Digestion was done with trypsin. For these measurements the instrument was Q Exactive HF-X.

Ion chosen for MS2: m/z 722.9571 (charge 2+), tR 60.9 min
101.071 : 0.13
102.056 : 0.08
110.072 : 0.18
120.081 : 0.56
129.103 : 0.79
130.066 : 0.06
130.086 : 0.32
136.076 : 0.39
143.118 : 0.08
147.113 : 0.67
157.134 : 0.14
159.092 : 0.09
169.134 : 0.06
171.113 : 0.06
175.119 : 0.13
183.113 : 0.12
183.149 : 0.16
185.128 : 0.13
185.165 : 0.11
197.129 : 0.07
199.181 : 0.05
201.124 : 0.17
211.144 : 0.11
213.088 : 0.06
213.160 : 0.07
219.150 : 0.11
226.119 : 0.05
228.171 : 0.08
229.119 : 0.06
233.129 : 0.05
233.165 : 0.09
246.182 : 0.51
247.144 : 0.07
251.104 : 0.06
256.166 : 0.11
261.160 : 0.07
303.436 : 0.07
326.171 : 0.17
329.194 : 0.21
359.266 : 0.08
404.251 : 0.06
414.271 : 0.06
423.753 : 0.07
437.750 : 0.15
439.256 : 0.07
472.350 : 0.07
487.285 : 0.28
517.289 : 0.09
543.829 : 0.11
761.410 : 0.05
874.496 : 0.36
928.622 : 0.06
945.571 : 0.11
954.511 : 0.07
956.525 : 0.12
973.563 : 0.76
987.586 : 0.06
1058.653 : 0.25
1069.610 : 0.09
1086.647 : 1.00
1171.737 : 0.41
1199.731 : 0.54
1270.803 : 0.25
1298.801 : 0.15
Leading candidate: VFNRPFLVLIVK [very high]
Molecular formula: C72H117N17O14
Calculated monoisotopic mass: 1443.8966 Da
Intensity explained: 69%
Backbone bonds with an ion: 8 of 11
Fragment matches: 120.081 -> Imm-F, 129.103 -> y1-H2O, 130.086 -> y1-NH3, 147.113 -> y1, 185.165 -> LV-CO internal, 213.160 -> LV internal, 219.150 -> a2, 228.171 -> y2-H2O, 233.165 -> FL-CO internal, 246.182 -> y2, 247.144 -> b2, 261.160 -> FL internal, 359.266 -> y3, 437.750 -> b7++, 472.350 -> y4, 487.285 -> b8++, 517.289 -> b4, 543.829 -> b9++, 761.410 -> b6, 874.496 -> b7, 928.622 -> y8, 945.571 -> a8, 973.563 -> b8, 1058.653 -> a9, 1086.647 -> b9, 1171.737 -> a10, 1199.731 -> b10, 1270.803 -> a11, 1298.801 -> b11